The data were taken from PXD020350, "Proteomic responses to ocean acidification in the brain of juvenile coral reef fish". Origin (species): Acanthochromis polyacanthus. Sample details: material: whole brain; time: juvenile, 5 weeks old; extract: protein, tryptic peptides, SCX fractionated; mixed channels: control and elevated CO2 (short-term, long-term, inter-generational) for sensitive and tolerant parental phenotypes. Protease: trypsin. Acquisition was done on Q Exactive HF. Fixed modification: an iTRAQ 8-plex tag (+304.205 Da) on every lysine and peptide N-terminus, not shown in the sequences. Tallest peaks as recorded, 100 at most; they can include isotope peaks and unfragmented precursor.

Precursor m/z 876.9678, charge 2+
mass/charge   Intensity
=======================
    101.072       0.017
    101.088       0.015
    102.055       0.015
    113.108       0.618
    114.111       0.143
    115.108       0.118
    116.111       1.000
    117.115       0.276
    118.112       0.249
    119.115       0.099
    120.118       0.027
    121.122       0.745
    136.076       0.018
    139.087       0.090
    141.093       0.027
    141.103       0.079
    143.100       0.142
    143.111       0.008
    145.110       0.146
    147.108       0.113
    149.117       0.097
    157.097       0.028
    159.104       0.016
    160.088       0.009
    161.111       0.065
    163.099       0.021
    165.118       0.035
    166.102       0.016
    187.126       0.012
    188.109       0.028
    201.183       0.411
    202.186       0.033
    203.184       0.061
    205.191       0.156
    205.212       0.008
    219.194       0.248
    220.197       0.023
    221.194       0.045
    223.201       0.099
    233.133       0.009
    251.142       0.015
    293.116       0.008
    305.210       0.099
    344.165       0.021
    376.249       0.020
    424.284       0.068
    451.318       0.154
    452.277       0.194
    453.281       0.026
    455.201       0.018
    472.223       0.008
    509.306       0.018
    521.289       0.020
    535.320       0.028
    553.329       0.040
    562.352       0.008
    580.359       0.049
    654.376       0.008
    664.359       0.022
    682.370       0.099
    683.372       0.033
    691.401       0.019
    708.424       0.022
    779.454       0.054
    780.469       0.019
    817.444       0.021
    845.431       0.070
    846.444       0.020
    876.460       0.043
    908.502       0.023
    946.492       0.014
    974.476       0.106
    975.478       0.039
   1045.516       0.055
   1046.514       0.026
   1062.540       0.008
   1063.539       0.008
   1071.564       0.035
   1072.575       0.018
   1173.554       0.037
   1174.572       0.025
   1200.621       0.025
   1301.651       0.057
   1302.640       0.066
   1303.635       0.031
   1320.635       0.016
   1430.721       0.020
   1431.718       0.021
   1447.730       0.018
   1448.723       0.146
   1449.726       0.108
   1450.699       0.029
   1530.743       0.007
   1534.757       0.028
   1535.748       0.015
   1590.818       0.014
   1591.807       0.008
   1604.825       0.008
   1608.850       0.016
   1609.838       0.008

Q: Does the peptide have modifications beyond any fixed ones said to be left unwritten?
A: None to report.

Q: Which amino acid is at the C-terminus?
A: It is lysine (K).

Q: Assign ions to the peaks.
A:
451.32  y1 +K
580.36  y2 +E
708.42  y3 +Q
779.45  y4 +A
908.50  y5 +E
1071.56  y6 +Y
1200.62  y7 +E
1301.65  y8 +T
452.28  b1 +F
553.33  b2 +T
682.37  b3 +E
845.43  b4 +Y
974.48  b5 +E
1045.52  b6 +A
1173.55  b7 +Q
562.35  y2-18
691.40  y3-17
535.32  b2-18
664.36  b3-18
424.28  a1
654.38  a3
817.44  a4
101.07  imm. Q
102.06  imm. E
136.08  imm. Y
305.21  tag ion
113.11  tag reporter
114.11  tag reporter
115.11  tag reporter
116.11  tag reporter
117.12  tag reporter
118.11  tag reporter
119.12  tag reporter
120.12  tag reporter
121.12  tag reporter
453.28  b1 13C
683.37  b3 13C
975.48  b5 13C
1046.51  b6 13C
1072.58  y6 13C

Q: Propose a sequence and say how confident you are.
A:
- FTEYEAQEK | 0.99

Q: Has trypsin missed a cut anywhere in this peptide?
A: Missed sites: 0.

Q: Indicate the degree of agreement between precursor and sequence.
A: m/z calculated: 876.9668. Resulting error: +1.1 ppm.

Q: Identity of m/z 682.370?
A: The signal at m/z 682.370 is annotated b3: the first 3 residues (FTE), charge 1+.

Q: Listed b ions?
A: b1, b2, b3, b4, b5, b6 and b7.